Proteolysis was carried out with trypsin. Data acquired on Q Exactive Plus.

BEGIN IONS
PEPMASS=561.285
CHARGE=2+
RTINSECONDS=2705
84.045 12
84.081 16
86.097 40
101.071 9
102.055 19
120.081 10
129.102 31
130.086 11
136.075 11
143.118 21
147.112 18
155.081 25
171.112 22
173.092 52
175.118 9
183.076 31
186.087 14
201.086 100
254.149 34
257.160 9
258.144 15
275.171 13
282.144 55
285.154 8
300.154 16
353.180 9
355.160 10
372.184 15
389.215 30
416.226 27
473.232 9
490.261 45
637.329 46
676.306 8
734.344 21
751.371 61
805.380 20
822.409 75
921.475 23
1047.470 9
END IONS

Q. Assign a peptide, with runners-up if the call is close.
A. EAVANFTNQK, very high, 99%

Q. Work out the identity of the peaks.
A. {"84.045": "Imm-E-H2O", "84.081": "Imm-K-NH3", "101.071": "Imm-Q", "102.055": "a1", "120.081": "Imm-F", "129.102": "y1-H2O", "130.086": "y1-NH3", "143.118": "internal-AV-CO", "147.112": "y1", "171.112": "internal-AV", "173.092": "a2", "183.076": "b2-H2O", "186.087": "internal-AN", "201.086": "b2", "257.160": "y2-H2O", "258.144": "y2-NH3", "275.171": "y2", "282.144": "b3-H2O", "285.154": "internal-VAN", "300.154": "b3", "353.180": "b4-H2O", "372.184": "y3-NH3", "389.215": "y3", "473.232": "y4-NH3", "490.261": "y4", "637.329": "y5", "734.344": "y6-NH3", "751.371": "y6", "805.380": "y7-NH3", "822.409": "y7", "921.475": "y8"}